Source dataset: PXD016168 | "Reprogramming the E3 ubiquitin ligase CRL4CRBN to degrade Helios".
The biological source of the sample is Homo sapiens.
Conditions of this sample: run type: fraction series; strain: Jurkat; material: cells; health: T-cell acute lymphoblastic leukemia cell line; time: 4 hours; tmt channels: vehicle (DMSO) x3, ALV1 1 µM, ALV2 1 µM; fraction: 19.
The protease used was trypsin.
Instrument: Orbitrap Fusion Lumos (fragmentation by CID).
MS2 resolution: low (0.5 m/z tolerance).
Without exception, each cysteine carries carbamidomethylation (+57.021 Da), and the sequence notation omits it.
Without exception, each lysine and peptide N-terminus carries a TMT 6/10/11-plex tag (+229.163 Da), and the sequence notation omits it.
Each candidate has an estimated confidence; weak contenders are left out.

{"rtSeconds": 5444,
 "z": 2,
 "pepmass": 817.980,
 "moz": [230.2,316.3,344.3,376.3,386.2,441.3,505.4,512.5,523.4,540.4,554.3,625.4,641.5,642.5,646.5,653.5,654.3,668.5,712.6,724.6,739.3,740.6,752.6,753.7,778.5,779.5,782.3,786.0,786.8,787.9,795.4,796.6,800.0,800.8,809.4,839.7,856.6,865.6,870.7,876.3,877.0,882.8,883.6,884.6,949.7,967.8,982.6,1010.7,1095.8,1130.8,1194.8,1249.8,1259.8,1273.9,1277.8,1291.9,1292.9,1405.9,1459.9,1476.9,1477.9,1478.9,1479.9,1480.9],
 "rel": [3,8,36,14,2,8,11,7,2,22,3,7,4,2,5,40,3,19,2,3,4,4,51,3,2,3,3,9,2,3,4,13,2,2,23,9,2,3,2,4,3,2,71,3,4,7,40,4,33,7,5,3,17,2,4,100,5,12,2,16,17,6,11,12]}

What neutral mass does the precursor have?
Mass (neutral) 1633.945 Da, computed as (m/z − 1.00728) × 2.

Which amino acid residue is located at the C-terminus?
K = lysine.

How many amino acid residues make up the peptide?
It has 10 residues.

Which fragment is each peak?
376.3: y1, 505.4: y2, 668.5: y3, 796.6: y4, 883.6: y5, 982.6: y6, 1095.8: y7, 1194.8: y8, 1291.9: y9, 646.5: y9^2, 344.3: b1, 441.3: b2, 540.4: b3, 653.5: b4, 752.6: b5, 839.7: b6, 967.8: b7, 1130.8: b8, 1259.8: b9, 778.5: y4-H2O, 779.5: y4-NH3, 865.6: y5-H2O, 1273.9: y9-H2O, 523.4: b3-NH3, 949.7: b7-H2O, 316.3: a1, 512.5: a3, 625.4: a4, 724.6: a5, 753.7: b5+i, 884.6: y5+i, 1292.9: y9+i

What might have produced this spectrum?
NPVLVSQYEK, 99%

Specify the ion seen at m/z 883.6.
Peak m/z 883.6 -> y5: the last 5 residues (SQYEK), charge 1+.